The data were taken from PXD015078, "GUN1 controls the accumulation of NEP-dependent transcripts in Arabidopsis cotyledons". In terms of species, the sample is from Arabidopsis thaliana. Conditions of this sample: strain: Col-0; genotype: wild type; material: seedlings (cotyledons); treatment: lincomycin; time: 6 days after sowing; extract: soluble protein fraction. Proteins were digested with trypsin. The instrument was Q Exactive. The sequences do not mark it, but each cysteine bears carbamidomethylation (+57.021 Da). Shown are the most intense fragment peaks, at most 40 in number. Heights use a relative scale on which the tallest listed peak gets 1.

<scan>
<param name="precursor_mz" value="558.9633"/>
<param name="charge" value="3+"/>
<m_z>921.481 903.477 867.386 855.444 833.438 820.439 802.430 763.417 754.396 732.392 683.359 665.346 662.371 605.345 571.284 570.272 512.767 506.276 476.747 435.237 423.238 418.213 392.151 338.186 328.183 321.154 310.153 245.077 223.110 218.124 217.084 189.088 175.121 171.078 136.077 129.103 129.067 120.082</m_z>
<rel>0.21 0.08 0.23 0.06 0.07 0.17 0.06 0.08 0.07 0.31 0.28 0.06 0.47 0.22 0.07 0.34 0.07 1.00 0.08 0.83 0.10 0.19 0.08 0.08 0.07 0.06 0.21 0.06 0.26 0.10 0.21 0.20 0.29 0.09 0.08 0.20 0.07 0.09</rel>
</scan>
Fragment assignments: imm(Y) (136.077) | y1 (175.121) | y3²⁺ (218.124) | b3 (310.153) | y2-NH3 (321.154) | y2 (338.186) | y3-NH3 (418.213) | b4 (423.238) | y3 (435.237) | y4 (506.276) | b5 (570.272) | y5 (605.345) | y6 (662.371) | b6-H2O (665.346) | b6 (683.359) | b7 (754.396) | y7 (763.417) | y15²⁺ (802.430) | y8 (820.439) | b8 (855.444) | y9-H2O (903.477) | y9 (921.481)
Best hit: ATHIM(ox)IATGTGVAPYR
Posterior probability: 0.99
Lower-ranked matches: n/a
PTMs: oxidation on M5
Calculated mass: 1673.8559 Da
Mass error: +7.2 ppm
Explained intensity: 70%
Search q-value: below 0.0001
Measured neutral mass: 1673.868 Da